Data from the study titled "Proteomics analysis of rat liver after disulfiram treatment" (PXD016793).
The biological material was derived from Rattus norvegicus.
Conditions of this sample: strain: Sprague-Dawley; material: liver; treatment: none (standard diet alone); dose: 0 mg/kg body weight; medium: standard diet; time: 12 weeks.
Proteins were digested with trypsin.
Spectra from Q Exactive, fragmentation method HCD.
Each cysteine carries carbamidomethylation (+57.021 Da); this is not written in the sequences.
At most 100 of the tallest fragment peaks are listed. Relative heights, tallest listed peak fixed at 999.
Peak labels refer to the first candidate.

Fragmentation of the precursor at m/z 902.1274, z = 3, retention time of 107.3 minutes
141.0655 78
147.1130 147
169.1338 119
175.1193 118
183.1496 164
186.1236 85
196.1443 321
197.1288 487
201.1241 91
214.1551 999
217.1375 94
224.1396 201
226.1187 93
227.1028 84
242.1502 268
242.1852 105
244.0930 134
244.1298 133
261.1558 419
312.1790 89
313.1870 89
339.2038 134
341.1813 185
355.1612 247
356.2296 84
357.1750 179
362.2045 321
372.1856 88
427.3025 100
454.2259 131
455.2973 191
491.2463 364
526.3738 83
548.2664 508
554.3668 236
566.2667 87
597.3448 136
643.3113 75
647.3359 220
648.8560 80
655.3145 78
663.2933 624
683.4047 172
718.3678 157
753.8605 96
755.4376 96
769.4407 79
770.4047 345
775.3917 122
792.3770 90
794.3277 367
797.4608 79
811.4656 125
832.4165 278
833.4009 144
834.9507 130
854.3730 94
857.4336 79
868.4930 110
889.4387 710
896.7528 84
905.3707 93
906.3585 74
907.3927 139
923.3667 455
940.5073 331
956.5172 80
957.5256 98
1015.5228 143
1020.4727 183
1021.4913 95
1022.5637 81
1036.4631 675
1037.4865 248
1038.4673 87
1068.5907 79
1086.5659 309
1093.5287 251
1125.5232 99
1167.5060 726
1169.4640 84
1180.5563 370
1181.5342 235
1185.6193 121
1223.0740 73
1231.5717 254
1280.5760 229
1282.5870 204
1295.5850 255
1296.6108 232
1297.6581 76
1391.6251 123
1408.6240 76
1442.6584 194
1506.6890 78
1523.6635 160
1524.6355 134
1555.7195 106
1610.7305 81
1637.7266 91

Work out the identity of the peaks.
147.11 is y1, 242.19 is b2, 244.13 is y2-NH3, 261.16 is y2, 313.19 is int(NVV), 339.20 is b3-NH3, 356.23 is b3, 357.18 is int(VEQ), 372.19 is y3-H2O, 427.30 is a4, 455.30 is b4, 491.25 is y4, 526.37 is a5, 548.27 is y5, 554.37 is b5, 648.86 is b11(2+), 663.29 is y6, 683.40 is b6, 769.44 is b13(2+), 794.33 is y7, 811.47 is b7, 834.95 is b14(2+), 905.37 is y8-H2O, 906.36 is y8-NH3, 923.37 is y8, 940.51 is b8, 1036.46 is y9, 1068.59 is b9, 1125.52 is y19(2+), 1167.51 is y10, 1223.07 is y21-H2O(2+), 1280.58 is y11, 1391.63 is y12-NH3, 1408.62 is y12, 1523.66 is y13

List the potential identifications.
KLNVVEQEKIDQLMIEMDGTENK - high, 99%
Further peaks fit a co-eluting peptide: YTPEQVAM(+15.99)ATVTALHR/2 at m/z 902.46, with 175.12 is y1, 312.18 is y2, 597.34 is y5, 797.46 is y7, 868.49 is y8, 1086.57 is y10